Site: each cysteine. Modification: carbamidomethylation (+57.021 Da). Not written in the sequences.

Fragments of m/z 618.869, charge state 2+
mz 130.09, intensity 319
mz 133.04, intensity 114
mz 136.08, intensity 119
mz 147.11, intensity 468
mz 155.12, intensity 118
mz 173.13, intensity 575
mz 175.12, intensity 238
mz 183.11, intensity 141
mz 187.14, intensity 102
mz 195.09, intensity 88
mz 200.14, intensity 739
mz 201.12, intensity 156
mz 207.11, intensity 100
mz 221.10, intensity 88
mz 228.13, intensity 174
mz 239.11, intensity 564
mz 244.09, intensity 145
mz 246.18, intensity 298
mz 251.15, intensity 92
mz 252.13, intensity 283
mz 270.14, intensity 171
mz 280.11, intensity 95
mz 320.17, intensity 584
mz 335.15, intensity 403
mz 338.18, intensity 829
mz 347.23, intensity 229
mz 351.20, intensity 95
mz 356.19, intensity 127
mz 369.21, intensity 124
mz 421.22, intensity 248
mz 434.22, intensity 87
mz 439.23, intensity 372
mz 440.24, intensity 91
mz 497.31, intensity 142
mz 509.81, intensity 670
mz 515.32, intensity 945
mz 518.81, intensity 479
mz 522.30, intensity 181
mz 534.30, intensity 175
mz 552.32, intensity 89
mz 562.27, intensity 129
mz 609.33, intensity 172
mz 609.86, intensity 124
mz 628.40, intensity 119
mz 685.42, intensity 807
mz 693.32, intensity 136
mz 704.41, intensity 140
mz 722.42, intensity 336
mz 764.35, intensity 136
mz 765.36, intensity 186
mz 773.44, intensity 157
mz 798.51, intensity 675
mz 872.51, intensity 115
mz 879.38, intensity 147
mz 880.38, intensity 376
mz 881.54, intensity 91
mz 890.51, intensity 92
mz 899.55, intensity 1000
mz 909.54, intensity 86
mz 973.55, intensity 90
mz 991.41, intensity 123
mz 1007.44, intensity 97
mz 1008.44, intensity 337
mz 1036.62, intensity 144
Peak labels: 130.09 is y1-NH3+; 147.11 is y1+; 173.13 is a2+; 183.11 is b2-H2O+; 201.12 is b2+; 221.10 is internal HT-H2O; 239.11 is internal HT; 246.18 is y2+; 251.15 is internal IH; 252.13 is internal PAT-H2O; 270.14 is internal PAT; 320.17 is b3-H2O+; 338.18 is b3+; 347.23 is y3+; 369.21 is internal PATV; 421.22 is b4-H2O+; 439.23 is b4+; 497.31 is y5-H2O+; 509.81 is y10-H2O++; 515.32 is y5+; 518.81 is y10++; 534.30 is b5-H2O+; 552.32 is b5+; 609.33 is b6+; 609.86 is p-H2O++; 628.40 is y6+; 685.42 is y7+; 704.41 is b7-H2O+; 722.42 is b7+; 798.51 is y8+; 881.54 is y9-H2O+; 890.51 is b9+; 899.55 is y9+; 973.55 is b10-H2O+; 1036.62 is y10+
Proposed peptide: SIHTLGLPATVK
Estimated probability: 99%
Competing matches: nothing close
PTMs: none
Formula: C56H97N15O16
Monoisotopic mass: 1235.7238 Da
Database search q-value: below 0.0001
Species: Mus musculus
Order not shown by the fragments: S1-I2, P8-A9
Likely co-fragmented peptide: NLQDAMQVCR, charge 2, m/z 617.79; its peaks: 175.12 is y1+; 228.13 is b2+; 335.15 is y2+; 356.19 is b3+; 434.22 is y3+; 562.27 is y4+; 693.32 is y5+; 764.35 is y6+; 879.38 is y7+; 1007.44 is y8+

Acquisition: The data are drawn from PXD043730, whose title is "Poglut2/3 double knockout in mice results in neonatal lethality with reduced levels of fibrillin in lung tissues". Sample species: Mus musculus. Digested with trypsin. The peptide ions were fragmented by HCD; the mass spectrometer was Q Exactive.